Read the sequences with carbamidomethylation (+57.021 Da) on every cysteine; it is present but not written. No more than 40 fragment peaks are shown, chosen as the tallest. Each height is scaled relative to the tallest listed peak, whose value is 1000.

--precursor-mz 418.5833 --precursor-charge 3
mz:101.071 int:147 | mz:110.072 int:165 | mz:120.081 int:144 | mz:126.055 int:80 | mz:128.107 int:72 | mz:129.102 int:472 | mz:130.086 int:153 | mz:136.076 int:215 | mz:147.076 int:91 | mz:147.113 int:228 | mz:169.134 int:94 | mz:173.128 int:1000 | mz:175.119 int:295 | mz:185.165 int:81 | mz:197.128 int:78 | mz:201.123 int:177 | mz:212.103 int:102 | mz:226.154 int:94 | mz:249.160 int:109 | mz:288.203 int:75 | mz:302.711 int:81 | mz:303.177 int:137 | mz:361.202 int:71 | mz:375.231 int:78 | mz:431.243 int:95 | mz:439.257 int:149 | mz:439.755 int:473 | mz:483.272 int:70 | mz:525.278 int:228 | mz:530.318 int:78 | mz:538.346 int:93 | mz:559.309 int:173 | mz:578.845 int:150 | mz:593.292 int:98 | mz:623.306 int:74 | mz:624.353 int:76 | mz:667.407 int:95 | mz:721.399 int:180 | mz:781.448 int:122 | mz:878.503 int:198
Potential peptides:
  PPPKLPVGPSHK	firm, 99%
Modifications: none
Calculated mass: 1252.7292 Da
Precursor mass error: -0.9 ppm
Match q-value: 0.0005
Protein match: NADH dehydrogenase [ubiquinone] 1 alpha subcomplex subunit 7 (Ndufa7, Q9Z1P6)
Position in protein: 37-48
Precursor neutral mass: 1252.728 Da
Order not fixed by the main ion series: P3-L5, G8-H11
Annotation: Imm-H 110.072, y1-H2O 129.102, y1-NH3 130.086, y1 147.113, y7++ 361.202, y5 525.278, y10++ 530.318, y11++ 578.845, y6 624.353, y7 721.399

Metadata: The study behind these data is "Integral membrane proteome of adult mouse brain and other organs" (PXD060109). organism=Mus musculus. Proteins were digested with trypsin.